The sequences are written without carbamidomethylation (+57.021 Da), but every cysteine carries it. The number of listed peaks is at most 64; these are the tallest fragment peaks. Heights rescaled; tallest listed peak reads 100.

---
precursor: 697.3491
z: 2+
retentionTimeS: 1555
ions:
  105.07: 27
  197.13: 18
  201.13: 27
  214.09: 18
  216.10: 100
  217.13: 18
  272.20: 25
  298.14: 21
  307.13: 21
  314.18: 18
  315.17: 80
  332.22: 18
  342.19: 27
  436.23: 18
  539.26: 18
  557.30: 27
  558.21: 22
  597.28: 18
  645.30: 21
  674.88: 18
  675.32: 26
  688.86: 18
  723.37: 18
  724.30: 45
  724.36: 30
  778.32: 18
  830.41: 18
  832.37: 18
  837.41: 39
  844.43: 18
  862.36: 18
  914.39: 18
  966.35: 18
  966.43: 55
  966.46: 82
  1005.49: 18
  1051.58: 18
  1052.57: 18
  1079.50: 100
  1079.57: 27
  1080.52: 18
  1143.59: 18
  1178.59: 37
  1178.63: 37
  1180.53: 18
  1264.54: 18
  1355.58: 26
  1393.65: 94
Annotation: 436.23 y3 +FNR | 837.41 y6 +LCQ | 966.46 y7 +E | 1178.59 y9 +VL | 216.10 b2 +SQ | 315.17 b3 +V | 557.30 b5 +LE | 830.41 b7 +LC | 298.14 b3-NH3
Call: SQVLELCQFNR [firm]
Chemical formula: C59H96N18O19S; Calculated mass: 1392.6820 Da; Mass error: +1.2 ppm; Intensity explained: 29%; Backbone bonds with an ion: 6 of 10; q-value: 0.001; Protein: protein kinase C (T265_13256, A0A075A3D9); Species: Opisthorchis viverrini; Precursor neutral mass: 1392.684 Da; Stretches of unproven order: S1-Q2, L6-C7, F9-R11

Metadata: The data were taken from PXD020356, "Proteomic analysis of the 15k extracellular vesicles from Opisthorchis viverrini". Sample from Opisthorchis viverrini. The study characterises the proteome of the larger extracellular vesicles (microvesicles pelleting at 15,000 g) released by the liver fluke Opisthorchis viverrini. Vesicles were split into surface-exposed peptides, luminal cargo and membrane-associated proteins, and each fraction was analysed by LC-MS/MS. Sample conditions: material: extracellular vesicles pelleting at 15,000 g (microvesicles); extract: EV cargo (luminal) proteins. Cleaved with trypsin. Instrument = TripleTOF 6600.